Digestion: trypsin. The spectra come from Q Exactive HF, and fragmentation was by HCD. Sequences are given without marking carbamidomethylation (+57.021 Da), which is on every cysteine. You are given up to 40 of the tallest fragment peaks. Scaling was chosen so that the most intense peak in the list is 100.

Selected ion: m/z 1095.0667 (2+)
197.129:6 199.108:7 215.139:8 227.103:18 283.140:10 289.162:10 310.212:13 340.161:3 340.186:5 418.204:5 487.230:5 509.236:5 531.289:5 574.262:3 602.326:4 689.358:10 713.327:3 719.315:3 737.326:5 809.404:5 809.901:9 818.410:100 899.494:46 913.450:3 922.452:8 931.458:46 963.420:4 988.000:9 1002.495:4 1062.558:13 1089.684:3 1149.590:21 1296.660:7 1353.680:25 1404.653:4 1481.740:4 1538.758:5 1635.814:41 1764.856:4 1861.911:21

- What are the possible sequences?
  LTIPEPGQGFSYPISALEGGR (prob. 0.99)

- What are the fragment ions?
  {"818.410": "y16^2", "899.494": "y9", "931.458": "y18^2", "1635.814": "y16", "1353.680": "y13", "1861.911": "y18", "1149.590": "y11", "227.103": "int PE", "310.212": "b3-H2O", "1062.558": "y10", "689.358": "y7", "283.140": "int PGQ", "289.162": "y3", "809.901": "y16-NH3^2", "988.000": "y19^2", "922.452": "y18-H2O^2", "215.139": "b2", "1296.660": "y12", "199.108": "int PE-CO", "197.129": "b2-H2O", "1538.758": "y15", "509.236": "int PEPGQ", "487.230": "int PGQGF", "531.289": "y5", "809.404": "y16-H2O^2", "418.204": "y4", "340.186": "int IPE", "602.326": "y6", "1764.856": "y17", "1481.740": "y14", "574.262": "int PGQGFS", "340.161": "int PGQG"}

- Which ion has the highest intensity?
  Assignment for m/z 818.410: y16^2, i.e. the last 16 residues (PGQGFSYPISALEGGR), charge 2+.